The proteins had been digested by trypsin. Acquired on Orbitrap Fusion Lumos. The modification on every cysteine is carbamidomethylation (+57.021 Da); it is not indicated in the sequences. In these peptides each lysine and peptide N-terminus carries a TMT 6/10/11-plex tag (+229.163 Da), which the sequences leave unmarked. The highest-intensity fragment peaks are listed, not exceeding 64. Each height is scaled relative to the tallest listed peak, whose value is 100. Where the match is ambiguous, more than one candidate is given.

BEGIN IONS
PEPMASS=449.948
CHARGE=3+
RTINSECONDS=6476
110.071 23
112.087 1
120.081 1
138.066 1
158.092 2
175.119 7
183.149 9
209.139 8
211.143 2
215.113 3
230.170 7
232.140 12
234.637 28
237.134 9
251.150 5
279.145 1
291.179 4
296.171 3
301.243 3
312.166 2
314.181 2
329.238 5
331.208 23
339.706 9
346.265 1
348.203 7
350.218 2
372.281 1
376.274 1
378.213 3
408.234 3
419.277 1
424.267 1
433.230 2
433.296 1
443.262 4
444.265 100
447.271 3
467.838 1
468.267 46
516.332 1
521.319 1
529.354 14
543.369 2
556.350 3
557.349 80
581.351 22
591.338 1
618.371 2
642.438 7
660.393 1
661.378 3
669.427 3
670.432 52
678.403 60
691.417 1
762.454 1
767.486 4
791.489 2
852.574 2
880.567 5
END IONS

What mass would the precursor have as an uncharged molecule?
Applying (m/z − 1.00728) × 3 yields 1346.822 Da.

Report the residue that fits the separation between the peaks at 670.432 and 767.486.
The match is proline (P): gap 97.054, residue mass 97.053.

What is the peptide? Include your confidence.
1) VDLLPLHVGR - high

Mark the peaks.
| m/z | ion |
|---|---|
| 110.071 | imm. H |
| 112.087 | imm. R-NH3 |
| 158.092 | y1-NH3 |
| 175.119 | y1 |
| 183.149 | internal LP-CO |
| 209.139 | internal HV-CO |
| 211.143 | internal LP |
| 215.113 | y2-NH3 |
| 230.170 | cleaved tag |
| 232.140 | y2 |
| 234.637 | y4^2 |
| 237.134 | internal HV |
| 251.150 | internal LH |
| 291.179 | y5^2 |
| 301.243 | a1 |
| 314.181 | y3-NH3 |
| 329.238 | b1 |
| 331.208 | y3 |
| 339.706 | y6^2 |
| 348.203 | internal PLH |
| 350.218 | internal LHV |
| 444.265 | b2 |
| 447.271 | internal PLHV |
| 468.267 | y4 |
| 529.354 | a3 |
| 557.349 | b3 |
| 581.351 | y5 |
| 642.438 | a4 |
| 661.378 | y6-NH3 |
| 670.432 | b4 |
| 678.403 | y6 |
| 767.486 | b5 |
| 791.489 | y7 |
| 852.574 | a6 |
| 880.567 | b6 |

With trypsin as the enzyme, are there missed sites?
It has none.

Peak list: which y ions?
y1, y2, y3, y4, y5, y6 and y7.